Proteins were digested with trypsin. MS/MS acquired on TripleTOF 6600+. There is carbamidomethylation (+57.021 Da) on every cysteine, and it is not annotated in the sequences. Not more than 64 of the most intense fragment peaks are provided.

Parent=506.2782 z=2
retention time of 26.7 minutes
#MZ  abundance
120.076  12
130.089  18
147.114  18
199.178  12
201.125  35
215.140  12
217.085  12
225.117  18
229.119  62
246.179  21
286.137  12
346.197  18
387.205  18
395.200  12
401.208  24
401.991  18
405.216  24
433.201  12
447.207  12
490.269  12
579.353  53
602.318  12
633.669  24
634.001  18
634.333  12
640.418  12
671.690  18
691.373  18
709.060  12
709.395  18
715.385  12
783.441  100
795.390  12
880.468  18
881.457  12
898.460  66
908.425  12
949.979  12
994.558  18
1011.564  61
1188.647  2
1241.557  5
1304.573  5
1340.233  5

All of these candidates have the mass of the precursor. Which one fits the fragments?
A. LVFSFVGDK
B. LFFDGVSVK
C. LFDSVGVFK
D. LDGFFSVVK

D, sequence LDGFFSVVK. Tally of matched b and y ions: 2 for A, 3 for B, 2 for C and 8 for D.

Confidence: 0.99
Explained peaks: y7 783.441 | y8 898.460 | b2 229.119 | y5 579.353 | a2 201.125 | y2 246.179 | y1 147.114 | y6-NH3 709.395 | y8-H2O 880.468 | b3 286.137 | b4 433.201 | y8-NH3 881.457